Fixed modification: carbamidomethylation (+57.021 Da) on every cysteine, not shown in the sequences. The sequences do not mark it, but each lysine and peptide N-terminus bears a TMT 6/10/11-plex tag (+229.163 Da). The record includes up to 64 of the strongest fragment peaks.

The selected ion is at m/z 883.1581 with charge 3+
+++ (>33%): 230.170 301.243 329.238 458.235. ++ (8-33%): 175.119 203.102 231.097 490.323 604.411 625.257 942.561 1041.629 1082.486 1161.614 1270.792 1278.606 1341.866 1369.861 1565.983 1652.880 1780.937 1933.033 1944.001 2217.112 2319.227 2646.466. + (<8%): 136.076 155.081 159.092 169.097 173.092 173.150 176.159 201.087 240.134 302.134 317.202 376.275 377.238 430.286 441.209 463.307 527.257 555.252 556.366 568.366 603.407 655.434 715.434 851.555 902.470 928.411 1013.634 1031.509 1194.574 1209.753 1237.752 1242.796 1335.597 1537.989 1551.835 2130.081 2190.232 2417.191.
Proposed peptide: VPAAFPTKVPVPGPGSGGN[+0.9840]GPER - 85%
Theoretical neutral mass: 2646.4535 Da; Explained intensity: 63%; Protein: Protein FAM83H (FAM83H, Q6ZRV2); Taxon: Homo sapiens; Neutral mass: 2646.452 Da
Annotation:
- PG internal, 155.081
- PA internal, 169.097
- y(1)+, 175.119
- tag ion, 230.170
- PAA internal, 240.134
- a(1)+, 301.243
- b(1)+, 329.238
- y(4)-NH3+, 441.209
- y(4)+, 458.235
- y(5)-H2O+, 555.252
- PTK internal, 556.366
- b(4)+, 568.366
- PTKV internal, 655.434
- b(5)+, 715.434
- PTKVPV internal, 851.555
- y(10)+, 928.411
- y(12)+, 1082.486
- a(8)+, 1242.796
- b(8)+, 1270.792
- y(14)+, 1278.606
- a(9)+, 1341.866
- b(9)+, 1369.861
- a(11)+, 1537.989
- b(11)+, 1565.983
- y(18)+, 1933.033
- b(19)+, 2190.232
- y(22)+, 2319.227

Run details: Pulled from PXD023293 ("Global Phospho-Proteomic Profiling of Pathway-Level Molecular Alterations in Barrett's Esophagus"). This one is from Homo sapiens. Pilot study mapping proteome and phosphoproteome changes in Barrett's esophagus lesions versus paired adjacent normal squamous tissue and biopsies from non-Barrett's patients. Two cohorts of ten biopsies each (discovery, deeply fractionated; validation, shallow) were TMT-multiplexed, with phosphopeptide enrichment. Sample conditions: material: esophageal biopsy; multiplexed: Barrett's esophagus, paired adjacent normal and non-Barrett's control biopsies. The protein sample was treated with trypsin for digestion. Note that the instrument was Q Exactive HF-X. Fragment m/z values are singly charged equivalents where a charge could be assigned, and as recorded otherwise.